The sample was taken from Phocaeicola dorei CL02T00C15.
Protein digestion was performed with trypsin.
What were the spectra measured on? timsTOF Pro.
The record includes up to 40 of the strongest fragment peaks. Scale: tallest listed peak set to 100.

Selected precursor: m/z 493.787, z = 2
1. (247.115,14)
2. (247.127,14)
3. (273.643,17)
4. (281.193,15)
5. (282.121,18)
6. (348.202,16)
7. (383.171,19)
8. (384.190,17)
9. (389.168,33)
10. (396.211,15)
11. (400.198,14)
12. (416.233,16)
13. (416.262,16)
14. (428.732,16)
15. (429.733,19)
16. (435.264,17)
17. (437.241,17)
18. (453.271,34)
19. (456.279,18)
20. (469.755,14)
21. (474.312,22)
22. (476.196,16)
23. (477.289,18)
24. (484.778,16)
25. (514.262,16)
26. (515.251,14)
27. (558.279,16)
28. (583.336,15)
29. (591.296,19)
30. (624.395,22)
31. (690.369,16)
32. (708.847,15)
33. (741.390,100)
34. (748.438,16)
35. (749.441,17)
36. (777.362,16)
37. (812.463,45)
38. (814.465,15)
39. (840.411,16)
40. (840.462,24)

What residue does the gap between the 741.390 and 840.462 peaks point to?
The spacing comes out at 99.072. That corresponds to valine (V), residue mass 99.068.

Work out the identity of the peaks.
437.241 (y8++), 514.262 (b4), 741.390 (b7 +LGG), 840.462 (b8 +V), 456.279 (y5-NH3), 428.732 (y8-NH3++), 812.463 (a8), 484.778 (parent-H2O++)

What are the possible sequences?
IREDLGGVK [very high, 98%]

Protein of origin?
Flavodoxin (CE91St7_23810, A0A076J6F5), residues 22 to 30.

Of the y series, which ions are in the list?
y8.